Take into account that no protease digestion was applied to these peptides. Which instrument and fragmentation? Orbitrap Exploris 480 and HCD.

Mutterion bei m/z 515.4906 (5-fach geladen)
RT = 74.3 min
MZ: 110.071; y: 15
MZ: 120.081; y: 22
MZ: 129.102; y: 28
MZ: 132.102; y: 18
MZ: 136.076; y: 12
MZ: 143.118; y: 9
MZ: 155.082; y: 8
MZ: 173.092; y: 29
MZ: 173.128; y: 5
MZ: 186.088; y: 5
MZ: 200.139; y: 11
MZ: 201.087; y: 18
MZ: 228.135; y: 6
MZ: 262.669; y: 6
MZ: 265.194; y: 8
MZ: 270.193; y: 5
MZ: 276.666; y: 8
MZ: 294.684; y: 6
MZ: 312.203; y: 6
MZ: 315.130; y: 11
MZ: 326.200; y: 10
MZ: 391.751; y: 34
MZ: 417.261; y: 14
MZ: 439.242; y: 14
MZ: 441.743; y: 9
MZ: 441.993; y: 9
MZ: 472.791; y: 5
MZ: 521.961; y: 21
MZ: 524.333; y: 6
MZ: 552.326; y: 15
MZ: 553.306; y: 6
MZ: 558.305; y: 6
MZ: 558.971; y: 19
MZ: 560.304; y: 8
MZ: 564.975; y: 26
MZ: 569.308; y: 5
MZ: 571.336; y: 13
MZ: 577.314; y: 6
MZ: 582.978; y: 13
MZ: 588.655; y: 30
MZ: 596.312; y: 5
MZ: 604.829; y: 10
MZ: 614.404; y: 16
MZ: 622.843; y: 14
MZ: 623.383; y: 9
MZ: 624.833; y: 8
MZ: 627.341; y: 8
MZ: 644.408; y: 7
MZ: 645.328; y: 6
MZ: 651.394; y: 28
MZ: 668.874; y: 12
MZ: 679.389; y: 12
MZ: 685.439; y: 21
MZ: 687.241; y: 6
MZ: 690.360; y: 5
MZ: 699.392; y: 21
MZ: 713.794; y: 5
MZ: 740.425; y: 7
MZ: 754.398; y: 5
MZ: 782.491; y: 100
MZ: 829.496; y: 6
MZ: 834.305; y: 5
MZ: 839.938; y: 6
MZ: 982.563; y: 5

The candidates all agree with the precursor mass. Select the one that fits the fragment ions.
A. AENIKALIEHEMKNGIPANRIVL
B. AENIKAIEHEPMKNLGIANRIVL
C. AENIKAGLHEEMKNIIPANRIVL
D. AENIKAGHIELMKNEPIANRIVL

Select A (AENIKALIEHEMKNGIPANRIVL).

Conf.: 0.99
Annotation: 110.071 (H immonium), 132.102 (y1), 173.092 (a2), 201.087 (b2), 315.130 (b3), 391.751 (y7 2+), 439.242 (int PANR), 552.326 (int PANRI), 560.304 (b10 2+), 614.404 (y5), 624.833 (b11 2+), 627.341 (b6), 651.394 (int PANRIV), 685.439 (y6), 690.360 (b12 2+), 740.425 (b7), 754.398 (b13 2+), 782.491 (y7), 839.938 (b15 2+), 982.563 (b9)